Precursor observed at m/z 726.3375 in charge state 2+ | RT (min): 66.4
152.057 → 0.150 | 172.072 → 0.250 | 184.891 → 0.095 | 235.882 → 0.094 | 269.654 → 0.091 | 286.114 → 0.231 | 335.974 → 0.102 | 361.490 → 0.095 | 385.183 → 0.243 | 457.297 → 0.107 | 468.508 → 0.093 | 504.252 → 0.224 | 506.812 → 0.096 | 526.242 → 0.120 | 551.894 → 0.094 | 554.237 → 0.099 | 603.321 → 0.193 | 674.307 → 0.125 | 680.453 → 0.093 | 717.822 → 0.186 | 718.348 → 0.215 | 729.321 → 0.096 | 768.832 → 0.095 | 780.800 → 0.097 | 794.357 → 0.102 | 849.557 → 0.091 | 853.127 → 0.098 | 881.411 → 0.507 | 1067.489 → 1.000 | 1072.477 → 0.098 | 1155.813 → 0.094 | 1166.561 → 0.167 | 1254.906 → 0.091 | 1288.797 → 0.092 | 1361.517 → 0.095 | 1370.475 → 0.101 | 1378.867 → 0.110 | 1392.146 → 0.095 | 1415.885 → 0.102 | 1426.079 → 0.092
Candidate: NGNVWYDVNNTR (very strong)
Monoisotopic mass: 1450.6589 Da; Precursor mass error: +1.0 ppm; Cleavages seen: 7 of 11; Protein match: Uncharacterized protein (CHLRE_09g406600v5, A8J7S1); Residues: 272-283; Protein's organism: Chlamydomonas reinhardtii
Annotation:
152.057 → 0.150 <?> | 172.072 → 0.250 <b2> | 184.891 → 0.095 <?> | 235.882 → 0.094 <?> | 269.654 → 0.091 <?> | 286.114 → 0.231 <b3> | 335.974 → 0.102 <?> | 361.490 → 0.095 <?> | 385.183 → 0.243 <b4> | 457.297 → 0.107 <?> | 468.508 → 0.093 <?> | 504.252 → 0.224 <y4> | 506.812 → 0.096 <?> | 526.242 → 0.120 <?> | 551.894 → 0.094 <?> | 554.237 → 0.099 <b5-NH3> | 603.321 → 0.193 <y5> | 674.307 → 0.125 <?> | 680.453 → 0.093 <?> | 717.822 → 0.186 <prec-NH3(2+)> | 718.348 → 0.215 <y6> | 729.321 → 0.096 <?> | 768.832 → 0.095 <?> | 780.800 → 0.097 <?> | 794.357 → 0.102 <?> | 849.557 → 0.091 <?> | 853.127 → 0.098 <?> | 881.411 → 0.507 <y7> | 1067.489 → 1.000 <y8> | 1072.477 → 0.098 <?> | 1155.813 → 0.094 <?> | 1166.561 → 0.167 <y9> | 1254.906 → 0.091 <?> | 1288.797 → 0.092 <?> | 1361.517 → 0.095 <?> | 1370.475 → 0.101 <?> | 1378.867 → 0.110 <?> | 1392.146 → 0.095 <?> | 1415.885 → 0.102 <?> | 1426.079 → 0.092 <?>

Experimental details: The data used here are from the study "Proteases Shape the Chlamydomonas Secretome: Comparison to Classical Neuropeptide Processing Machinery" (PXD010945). The specimen is from Chlamydomonas reinhardtii. Sample details: material: soluble secretome of mating gametes; extract: SDS-PAGE gel slice, tryptic digest. Proteins were digested with trypsin. The mass spectrometer used for acquisition was Orbitrap Fusion.